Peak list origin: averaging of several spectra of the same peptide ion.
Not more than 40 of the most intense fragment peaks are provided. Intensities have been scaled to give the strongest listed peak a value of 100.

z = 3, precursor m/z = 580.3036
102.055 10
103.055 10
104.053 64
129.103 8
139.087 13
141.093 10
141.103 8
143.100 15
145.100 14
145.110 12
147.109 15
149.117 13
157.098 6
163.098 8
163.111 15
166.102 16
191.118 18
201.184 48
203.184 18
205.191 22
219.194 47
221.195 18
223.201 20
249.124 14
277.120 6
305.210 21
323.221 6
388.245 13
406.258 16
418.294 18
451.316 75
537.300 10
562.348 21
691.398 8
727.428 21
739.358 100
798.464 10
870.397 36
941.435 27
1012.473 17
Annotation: 451.32 -> y1 +K(itraq8), 727.43 -> y3 +FE, 798.46 -> y4 +A, 406.26 -> b1 +(itraq8)-T, 537.30 -> b2 +M, 739.36 -> b4 +SD, 870.40 -> b5 +M, 941.44 -> b6 +A, 1012.47 -> b7 +A, 562.35 -> y2-H2O, 249.12 -> FE-CO internal, 277.12 -> FE internal, 102.06 -> E immonium, 104.05 -> M immonium, 305.21 -> cleaved tag
Call: (itraq8)-TMSDMAAFEK(itraq8) - secure, 99%
Modifications: an iTRAQ 8-plex tag on the N-terminus and an iTRAQ 8-plex tag on K10 | Formula: C61[13C]14H123N17[15N]2O23S2 | Calculated monoisotopic mass: 1737.8891 Da | Intensity explained: 53% | Bond coverage: 7 of 9 | Protein: Cytochrome bo(3) ubiquinol oxidase subunit 2 (cyoA, P0ABJ1) | Position in protein: 244-253 | Taxon: Escherichia coli | Order taken from the database: S3-D4, F8-E9

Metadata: The biological source of the sample is Escherichia coli. Fragmentation: HCD.